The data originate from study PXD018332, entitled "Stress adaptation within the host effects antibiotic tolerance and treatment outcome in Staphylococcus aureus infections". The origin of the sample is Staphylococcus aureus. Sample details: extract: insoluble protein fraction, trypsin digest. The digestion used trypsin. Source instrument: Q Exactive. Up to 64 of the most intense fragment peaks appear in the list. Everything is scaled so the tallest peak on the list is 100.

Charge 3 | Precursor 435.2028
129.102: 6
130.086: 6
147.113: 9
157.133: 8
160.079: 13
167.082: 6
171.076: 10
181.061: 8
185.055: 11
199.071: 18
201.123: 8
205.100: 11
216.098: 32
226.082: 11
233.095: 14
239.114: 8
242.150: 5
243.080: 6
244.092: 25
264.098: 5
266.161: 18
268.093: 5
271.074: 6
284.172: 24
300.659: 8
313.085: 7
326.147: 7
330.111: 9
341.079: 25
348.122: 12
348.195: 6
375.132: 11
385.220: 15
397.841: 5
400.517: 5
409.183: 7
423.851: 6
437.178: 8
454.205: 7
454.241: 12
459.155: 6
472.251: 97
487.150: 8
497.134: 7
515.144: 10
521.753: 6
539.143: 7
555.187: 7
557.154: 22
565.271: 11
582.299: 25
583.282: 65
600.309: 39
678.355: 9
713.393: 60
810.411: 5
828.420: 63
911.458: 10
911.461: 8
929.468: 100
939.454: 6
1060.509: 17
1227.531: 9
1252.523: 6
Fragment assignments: 129.102 [y1-H2O+], 130.086 [y1-NH3+], 147.113 [y1+], 205.100 [internal-MT-CO], 216.098 [a2+], 226.082 [b2-H2O+], 233.095 [internal-MT], 239.114 [internal-TH], 242.150 [internal-LQ], 244.092 [b2+], 266.161 [y2-H2O+], 284.172 [y2+], 300.659 [y5++], 326.147 [internal-STH], 330.111 [internal-MTD-H2O], 348.122 [internal-MTD], 348.195 [y6-H2O++], 375.132 [b3+], 385.220 [y3+], 454.205 [internal-QSTH], 454.241 [y4-H2O+], 459.155 [b4-NH3+], 472.251 [y4+], 521.753 [y9-H2O++], 582.299 [y5-H2O+], 583.282 [y5-NH3+], 600.309 [y5+], 713.393 [y6+], 810.411 [y7-H2O+], 828.420 [y7+], 911.458 [y8-H2O+], 929.468 [y8+], 1060.509 [y9+]
Plausible peptides:
1) NEMTDLQSTHK	firm, 99%
Modified residues: none
Molecular formula: C52H86N16O21S
Precursor error: -0.6 ppm
Backbone bonds with an ion: 9 of 10
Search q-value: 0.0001
Protein: GTP cyclohydrolase FolE2 (folE2, Q99W43)
Location: 31-41
Species: Staphylococcus aureus
Order not shown by the fragments: N1-E2